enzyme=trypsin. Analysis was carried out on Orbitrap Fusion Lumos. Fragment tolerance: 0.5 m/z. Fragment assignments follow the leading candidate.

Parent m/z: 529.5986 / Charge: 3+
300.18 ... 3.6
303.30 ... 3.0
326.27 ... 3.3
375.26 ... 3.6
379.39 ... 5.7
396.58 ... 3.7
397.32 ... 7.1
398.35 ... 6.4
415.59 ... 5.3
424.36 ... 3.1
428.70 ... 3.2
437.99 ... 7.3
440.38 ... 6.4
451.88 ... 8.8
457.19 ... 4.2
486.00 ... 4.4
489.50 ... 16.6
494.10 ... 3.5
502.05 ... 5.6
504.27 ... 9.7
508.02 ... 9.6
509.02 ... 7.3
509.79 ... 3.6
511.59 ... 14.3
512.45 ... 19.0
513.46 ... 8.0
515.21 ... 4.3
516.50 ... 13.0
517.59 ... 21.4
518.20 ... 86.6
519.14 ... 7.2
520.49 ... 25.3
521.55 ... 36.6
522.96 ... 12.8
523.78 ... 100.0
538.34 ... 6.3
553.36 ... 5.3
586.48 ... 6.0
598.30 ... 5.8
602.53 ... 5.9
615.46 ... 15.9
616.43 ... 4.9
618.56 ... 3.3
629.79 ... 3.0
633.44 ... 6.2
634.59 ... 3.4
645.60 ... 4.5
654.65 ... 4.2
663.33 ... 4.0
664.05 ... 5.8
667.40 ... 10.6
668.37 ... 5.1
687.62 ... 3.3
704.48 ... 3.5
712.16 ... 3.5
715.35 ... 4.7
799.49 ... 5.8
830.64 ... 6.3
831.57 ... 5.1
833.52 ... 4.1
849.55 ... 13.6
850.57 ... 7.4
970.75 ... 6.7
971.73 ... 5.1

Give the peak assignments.
ion	m/z
y3 +LDK	375.26
y5 +EY	667.40
b4	512.45
y4-H2O	520.49
b8-H2O(2+)	451.88
b9-H2O(2+)	516.50
precursor-H2O(3+)	523.78
b4 M+1	513.46
y5 M+1	668.37

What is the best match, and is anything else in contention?
RLQNSGTYEYLDK
Confidence: 98%

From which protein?
glutamate-1-semialdehyde 2,1-aminomutase (SELMODRAFT_183248, D8SW39), residues 365 to 377 (not unique: other genes encoding it, 1).